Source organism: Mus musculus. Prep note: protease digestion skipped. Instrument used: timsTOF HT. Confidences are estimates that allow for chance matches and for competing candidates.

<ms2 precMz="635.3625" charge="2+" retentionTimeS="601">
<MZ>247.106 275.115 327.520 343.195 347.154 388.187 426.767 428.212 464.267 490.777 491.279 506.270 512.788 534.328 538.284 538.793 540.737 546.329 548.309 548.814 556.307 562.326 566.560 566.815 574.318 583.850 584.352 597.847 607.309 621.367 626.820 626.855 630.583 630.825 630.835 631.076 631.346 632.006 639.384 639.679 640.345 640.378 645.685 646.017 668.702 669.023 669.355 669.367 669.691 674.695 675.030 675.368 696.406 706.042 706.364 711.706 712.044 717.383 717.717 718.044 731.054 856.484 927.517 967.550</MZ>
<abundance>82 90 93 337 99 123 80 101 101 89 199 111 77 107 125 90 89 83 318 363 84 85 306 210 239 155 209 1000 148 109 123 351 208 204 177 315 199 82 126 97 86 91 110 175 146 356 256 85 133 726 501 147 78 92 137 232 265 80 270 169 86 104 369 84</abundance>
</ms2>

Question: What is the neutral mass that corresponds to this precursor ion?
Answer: 1268.710 Da, where the mass equals 2 times (m/z − 1.00728).

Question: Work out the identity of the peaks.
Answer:
m/z 343.195: y4
m/z 639.384: y7
m/z 696.406: y8
m/z 967.550: y11
m/z 574.318: b6
m/z 631.346: b7
m/z 856.484: b9
m/z 927.517: b10
m/z 464.267: b10^2+
m/z 512.788: b11^2+
m/z 548.309: b12^2+
m/z 597.847: b13^2+
m/z 556.307: b6-H2O
m/z 626.855: prec-NH3^2+
m/z 347.154: SSAT internal
m/z 548.814: b12^2+ isotope

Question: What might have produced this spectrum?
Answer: KSSATVGPKAPAVG - 99%

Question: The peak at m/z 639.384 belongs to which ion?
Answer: Ion: y7. m/z: 639.384. Corresponds to the last 7 residues (PKAPAVG), charge 1+.